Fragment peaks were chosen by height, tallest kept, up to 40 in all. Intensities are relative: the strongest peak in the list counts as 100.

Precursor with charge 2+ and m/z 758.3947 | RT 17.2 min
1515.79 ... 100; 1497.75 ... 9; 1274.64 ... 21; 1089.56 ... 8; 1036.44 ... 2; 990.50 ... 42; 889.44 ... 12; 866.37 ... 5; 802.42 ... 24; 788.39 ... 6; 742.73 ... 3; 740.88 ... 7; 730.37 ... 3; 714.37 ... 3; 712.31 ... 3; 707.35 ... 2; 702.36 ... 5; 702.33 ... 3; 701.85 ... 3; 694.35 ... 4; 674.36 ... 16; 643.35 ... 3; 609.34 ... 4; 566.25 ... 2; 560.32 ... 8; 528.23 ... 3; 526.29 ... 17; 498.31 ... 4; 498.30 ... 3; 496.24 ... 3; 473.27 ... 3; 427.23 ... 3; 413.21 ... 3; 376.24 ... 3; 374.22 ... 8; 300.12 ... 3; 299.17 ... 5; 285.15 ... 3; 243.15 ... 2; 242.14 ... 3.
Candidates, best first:
1. IQGQVTSGANSVAQR (confidence 99%)
PTMs: none
Elemental formula: C61H106N22O23
Theoretical neutral mass: 1514.7801 Da
Error: -3.5 ppm
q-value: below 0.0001
Order taken from the database: G8-A9, A13-R15
Peak labels: {"y3": 374.22, "y4": 473.27, "y5": 560.32, "y6": 674.36, "y8": 802.42, "y9": 889.44, "y10": 990.50, "y11": 1089.56, "y13": 1274.64, "y14 2+": 701.85, "b3": 299.17, "b4": 427.23, "b5": 526.29, "b7": 714.37, "b6-H2O": 609.34, "a5": 498.30, "p": 1515.79, "internal-GQV": 285.15, "internal-QGQV": 413.21}

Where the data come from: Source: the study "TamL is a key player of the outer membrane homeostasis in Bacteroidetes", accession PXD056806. Taxonomy: Flavobacterium johnsoniae. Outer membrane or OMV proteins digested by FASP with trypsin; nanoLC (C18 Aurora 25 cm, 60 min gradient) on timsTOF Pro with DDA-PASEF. Experimental condition: medium: CYE medium. Peptides were produced with trypsin as the protease. Data were collected on timsTOF Pro.